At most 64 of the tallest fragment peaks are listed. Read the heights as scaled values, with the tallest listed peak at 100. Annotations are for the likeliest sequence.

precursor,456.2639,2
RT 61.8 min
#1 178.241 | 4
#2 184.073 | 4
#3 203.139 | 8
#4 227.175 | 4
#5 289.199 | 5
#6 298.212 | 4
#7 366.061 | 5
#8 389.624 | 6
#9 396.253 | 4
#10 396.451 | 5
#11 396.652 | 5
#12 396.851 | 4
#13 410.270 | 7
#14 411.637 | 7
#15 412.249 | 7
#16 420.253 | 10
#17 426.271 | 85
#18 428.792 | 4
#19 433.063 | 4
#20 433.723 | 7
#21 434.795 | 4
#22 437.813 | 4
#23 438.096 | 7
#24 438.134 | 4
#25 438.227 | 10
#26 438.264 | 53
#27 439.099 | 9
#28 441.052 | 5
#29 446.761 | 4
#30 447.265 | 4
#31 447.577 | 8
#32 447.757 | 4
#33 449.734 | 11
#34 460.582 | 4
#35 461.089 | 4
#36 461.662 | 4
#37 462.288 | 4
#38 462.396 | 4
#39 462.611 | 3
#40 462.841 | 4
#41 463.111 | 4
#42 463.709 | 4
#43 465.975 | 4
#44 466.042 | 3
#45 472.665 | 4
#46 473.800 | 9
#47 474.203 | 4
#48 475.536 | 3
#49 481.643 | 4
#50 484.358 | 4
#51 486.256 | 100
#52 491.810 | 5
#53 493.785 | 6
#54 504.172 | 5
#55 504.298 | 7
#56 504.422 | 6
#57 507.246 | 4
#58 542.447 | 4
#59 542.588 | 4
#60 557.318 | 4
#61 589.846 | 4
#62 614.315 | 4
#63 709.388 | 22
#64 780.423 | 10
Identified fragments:
486.256 y5+
426.271 b4+
709.388 b7+
780.423 b8+
203.139 y2+
227.175 b2+
298.212 b3+
614.315 y6+
Interpretation: LLAQPGEAL
Assignment confidence: 0.98
Also possible: none
Chemical formula: C41H70N10O13; Precursor error: +0.9 ppm; Explained intensity: 41%; Bonds covered: 5 of 8; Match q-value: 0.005; Source protein: Telomeric repeat-binding factor 2-interacting protein 1 (TERF2IP, Q9NYB0); Residues: 63-71; Taxon: Homo sapiens; Precursor neutral mass: 910.513 Da; Order not shown by the fragments: P5-E7

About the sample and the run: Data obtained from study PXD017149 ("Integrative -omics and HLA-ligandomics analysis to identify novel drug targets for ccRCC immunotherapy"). This sample is of Homo sapiens origin. The sample: material: non-tumor kidney tissue; clinical group: non-tumor tissue of ccRCC patient. No enzymatic digestion preceded the measurement of these peptides. MS2 spectra: CID, acquired on LTQ Orbitrap.